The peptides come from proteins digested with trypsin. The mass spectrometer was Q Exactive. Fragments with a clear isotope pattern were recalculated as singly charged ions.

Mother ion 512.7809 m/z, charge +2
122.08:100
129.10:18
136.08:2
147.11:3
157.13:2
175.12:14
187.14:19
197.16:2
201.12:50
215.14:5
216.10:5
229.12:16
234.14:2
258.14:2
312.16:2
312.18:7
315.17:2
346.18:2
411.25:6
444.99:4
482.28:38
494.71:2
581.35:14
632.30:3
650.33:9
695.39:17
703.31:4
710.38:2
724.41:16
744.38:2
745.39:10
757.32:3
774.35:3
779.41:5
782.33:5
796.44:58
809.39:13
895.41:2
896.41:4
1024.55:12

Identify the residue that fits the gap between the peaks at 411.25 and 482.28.
The observed gap, 71.03, agrees with the residue mass of alanine (A), 71.04.

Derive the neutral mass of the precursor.
The calculation (m/z − 1.00728) × 2 returns 1023.547 Da.

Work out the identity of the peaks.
{"y1": 175.12, "int(IT-CO)": 187.14, "a2": 201.12, "int(IT)": 215.14, "int(TN)": 216.10, "b2": 229.12, "b3-H2O": 312.16, "y2": 312.18, "int(TNV)": 315.17, "y3": 411.25, "y4": 482.28, "y5": 581.35, "y6": 695.39, "y7-NH3": 779.41, "y7": 796.44, "precursor": 1024.55}

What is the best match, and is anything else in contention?
DITNVAVHR
P(correct): 99%
Alternative assignments: none found